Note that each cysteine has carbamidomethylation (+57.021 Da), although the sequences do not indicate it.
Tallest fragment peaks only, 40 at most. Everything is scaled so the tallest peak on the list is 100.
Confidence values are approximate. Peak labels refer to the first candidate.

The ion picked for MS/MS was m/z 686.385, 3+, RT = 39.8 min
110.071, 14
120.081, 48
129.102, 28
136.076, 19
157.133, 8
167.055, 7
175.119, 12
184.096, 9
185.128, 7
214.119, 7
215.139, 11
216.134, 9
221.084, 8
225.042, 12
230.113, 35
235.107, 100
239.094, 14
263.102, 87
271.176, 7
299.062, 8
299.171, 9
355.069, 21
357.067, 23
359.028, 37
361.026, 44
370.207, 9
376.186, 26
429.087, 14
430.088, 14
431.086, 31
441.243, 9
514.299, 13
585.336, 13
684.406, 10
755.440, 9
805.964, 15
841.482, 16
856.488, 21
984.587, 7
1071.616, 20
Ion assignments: imm. F 120.081, int(LA-CO) 157.133, y1 175.119, int(LA) 185.128, int(AAA) 214.119, int(SK) 216.134, a2 235.107, b2 263.102, int(LAGG) 299.171, b3 376.186, y4 514.299, y5 585.336, y6 684.406, y7 755.440, y17^2+ 805.964, y18^2+ 841.482, y8 856.488, y9 984.587, y10 1071.616
Candidate sequences:
* DFLAGGIAAAVSKTAVAPIER (uncertain)
* DFLAGGVAAAISKTAVAPIER (uncertain)
The fragments do not clearly separate these candidates.

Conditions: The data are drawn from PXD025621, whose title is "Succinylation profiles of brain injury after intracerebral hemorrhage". This one is from Mus musculus. Cleaved with trypsin. Peptides were fragmented with HCD and the spectra were recorded on Q Exactive HF.